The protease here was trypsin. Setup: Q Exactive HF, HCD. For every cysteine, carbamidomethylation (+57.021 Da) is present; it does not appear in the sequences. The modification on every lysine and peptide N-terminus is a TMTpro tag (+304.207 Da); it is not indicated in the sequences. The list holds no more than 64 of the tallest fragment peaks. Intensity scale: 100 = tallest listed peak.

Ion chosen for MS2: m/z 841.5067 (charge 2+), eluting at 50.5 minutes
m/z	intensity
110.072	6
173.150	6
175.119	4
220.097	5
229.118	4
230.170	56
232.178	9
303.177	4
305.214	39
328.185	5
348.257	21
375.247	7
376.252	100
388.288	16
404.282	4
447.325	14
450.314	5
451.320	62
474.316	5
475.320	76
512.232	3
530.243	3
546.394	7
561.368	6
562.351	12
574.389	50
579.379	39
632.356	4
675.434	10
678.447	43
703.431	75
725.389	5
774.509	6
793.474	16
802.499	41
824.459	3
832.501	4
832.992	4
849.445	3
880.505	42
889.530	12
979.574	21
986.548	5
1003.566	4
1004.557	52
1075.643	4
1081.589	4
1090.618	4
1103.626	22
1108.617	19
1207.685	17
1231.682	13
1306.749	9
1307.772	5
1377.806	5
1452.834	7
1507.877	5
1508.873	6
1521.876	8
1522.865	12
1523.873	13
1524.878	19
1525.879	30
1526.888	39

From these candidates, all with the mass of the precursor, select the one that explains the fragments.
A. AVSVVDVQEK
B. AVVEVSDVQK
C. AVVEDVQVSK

B, which is AVVEVSDVQK.

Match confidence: confident, 99%
Fragment annotation:
| m/z | ion |
|---|---|
| 229.118 | int(VE) |
| 305.214 | cleaved tag |
| 328.185 | int(VVE) |
| 348.257 | a_1 |
| 376.252 | b_1 |
| 447.325 | a_2 |
| 451.320 | y_1 |
| 475.320 | b_2 |
| 546.394 | a_3 |
| 561.368 | y_2-18 |
| 562.351 | y_2-17 |
| 574.389 | b_3 |
| 579.379 | y_2 |
| 675.434 | a_4 |
| 678.447 | y_3 |
| 703.431 | b_4 |
| 774.509 | a_5 |
| 793.474 | y_4 |
| 802.499 | b_5 |
| 832.501 | precursor-18^2+ |
| 832.992 | precursor-17^2+ |
| 880.505 | y_5 |
| 889.530 | b_6 |
| 979.574 | y_6 |
| 986.548 | b_7-18 |
| 1004.557 | b_7 |
| 1103.626 | b_8 |
| 1108.617 | y_7 |
| 1207.685 | y_8 |
| 1231.682 | b_9 |
| 1306.749 | y_9 |